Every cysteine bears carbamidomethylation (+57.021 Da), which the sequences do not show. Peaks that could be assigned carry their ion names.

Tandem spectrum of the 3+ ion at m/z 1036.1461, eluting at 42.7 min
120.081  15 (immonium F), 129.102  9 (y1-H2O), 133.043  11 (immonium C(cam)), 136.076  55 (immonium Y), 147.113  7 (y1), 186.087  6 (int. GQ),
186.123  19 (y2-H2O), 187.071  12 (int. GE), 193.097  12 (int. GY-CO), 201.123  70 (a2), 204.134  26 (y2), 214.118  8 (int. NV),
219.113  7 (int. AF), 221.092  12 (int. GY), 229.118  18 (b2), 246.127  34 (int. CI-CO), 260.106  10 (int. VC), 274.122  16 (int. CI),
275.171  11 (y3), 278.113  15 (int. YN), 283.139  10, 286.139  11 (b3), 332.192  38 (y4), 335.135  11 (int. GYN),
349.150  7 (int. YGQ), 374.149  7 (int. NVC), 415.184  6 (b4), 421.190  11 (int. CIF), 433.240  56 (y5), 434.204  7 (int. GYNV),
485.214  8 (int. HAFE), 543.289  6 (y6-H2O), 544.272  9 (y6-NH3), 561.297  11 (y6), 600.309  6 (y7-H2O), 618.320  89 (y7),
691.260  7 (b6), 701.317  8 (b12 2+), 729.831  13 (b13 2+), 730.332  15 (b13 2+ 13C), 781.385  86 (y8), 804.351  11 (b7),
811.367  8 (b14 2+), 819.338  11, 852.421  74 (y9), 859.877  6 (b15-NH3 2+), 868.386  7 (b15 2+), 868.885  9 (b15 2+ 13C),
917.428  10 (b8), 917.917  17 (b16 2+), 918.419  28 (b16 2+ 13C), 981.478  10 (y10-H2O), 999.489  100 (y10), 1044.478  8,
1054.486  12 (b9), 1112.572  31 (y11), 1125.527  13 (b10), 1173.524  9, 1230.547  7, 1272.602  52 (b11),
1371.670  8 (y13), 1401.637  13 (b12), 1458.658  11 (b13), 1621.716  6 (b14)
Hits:
  DIGEEM[Oxidation]LLHAFEGYNVCIFAYGQTGAGK: 0.99
Modified residues: oxidation on M6; Chemical formula: C138H204N34O44S2; Monoisotopic mass: 3105.4212 Da; Error: -1.5 ppm; Intensity explained: 96%; Bonds covered: 25 of 27; From protein: Kinesin-like protein KIF1C (KIF1C, O43896); Position in protein: 76-103; Order not fixed by the main ion series: D1-I2, E5-M6

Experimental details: The proteins had been digested by trypsin. Acquisition was done on Orbitrap Fusion.